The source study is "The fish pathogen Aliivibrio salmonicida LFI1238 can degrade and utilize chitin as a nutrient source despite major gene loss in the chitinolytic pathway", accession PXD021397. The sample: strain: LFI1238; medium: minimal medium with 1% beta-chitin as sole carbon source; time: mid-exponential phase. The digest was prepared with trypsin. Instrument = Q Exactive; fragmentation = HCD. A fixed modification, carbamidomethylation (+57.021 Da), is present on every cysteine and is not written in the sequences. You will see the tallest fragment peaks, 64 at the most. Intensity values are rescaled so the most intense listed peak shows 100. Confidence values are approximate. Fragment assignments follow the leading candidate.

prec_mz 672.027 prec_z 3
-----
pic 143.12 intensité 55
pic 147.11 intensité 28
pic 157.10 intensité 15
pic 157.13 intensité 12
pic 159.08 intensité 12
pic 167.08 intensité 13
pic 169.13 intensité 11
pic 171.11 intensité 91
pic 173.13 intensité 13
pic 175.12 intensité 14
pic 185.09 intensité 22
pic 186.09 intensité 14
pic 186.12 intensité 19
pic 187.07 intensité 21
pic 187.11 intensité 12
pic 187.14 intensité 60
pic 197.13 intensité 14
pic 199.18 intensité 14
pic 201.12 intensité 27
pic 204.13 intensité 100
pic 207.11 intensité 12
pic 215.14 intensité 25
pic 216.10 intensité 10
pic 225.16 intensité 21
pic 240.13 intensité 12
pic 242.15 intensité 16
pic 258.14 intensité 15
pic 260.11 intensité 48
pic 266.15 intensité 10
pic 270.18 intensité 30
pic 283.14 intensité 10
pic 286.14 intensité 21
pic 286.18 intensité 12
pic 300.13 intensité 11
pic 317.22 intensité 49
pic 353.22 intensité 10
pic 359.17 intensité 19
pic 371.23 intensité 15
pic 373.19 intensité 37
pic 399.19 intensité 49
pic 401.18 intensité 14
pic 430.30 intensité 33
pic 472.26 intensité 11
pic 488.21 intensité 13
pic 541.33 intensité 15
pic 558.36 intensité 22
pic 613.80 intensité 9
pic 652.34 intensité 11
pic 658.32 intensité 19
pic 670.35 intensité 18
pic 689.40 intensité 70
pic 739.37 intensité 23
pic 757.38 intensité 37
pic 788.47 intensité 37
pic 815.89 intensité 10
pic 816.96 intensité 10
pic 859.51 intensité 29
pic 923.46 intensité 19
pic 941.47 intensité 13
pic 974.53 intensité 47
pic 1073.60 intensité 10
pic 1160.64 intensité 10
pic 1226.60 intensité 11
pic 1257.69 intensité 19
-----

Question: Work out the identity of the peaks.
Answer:
143.12	a2
147.11	y1
157.10	int SP-28
159.08	int TG
167.08	int SP-18
171.11	b2
173.13	int VT-28
185.09	int SP
186.09	int GQ
186.12	y2-18
187.07	int DA
187.11	y2-17
201.12	int VT
204.13	y2
216.10	int QS
240.13	int VTG-18
242.15	int QL
258.14	int VTG
260.11	int MQ
270.18	b3
286.14	int VDA
300.13	int GGGQ
317.22	y3
353.22	b4-18
359.17	int VMQ
371.23	b4
373.19	int MQL
399.19	int PSVD
430.30	y4
472.26	int VMQL
541.33	y5-17
558.36	y5
652.34	b8-18
670.35	b8
689.40	y6
739.37	b9-18
757.38	b9
788.47	y7
859.51	y8
923.46	b11-18
941.47	b11
974.53	y9
1073.60	y10
1160.64	y11
1226.60	b14
1257.69	y12

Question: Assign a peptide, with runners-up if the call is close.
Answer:
  VAVTGGGQSPSVDAVMQLIGK, secure, 99%

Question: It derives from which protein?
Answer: Glutamate--tRNA ligase (gltX, B6EJQ3), residues 433 to 453.

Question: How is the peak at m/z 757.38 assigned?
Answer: m/z: 757.38 | Ion: b9 | Description: the first 9 residues (VAVTGGGQS), charge 1+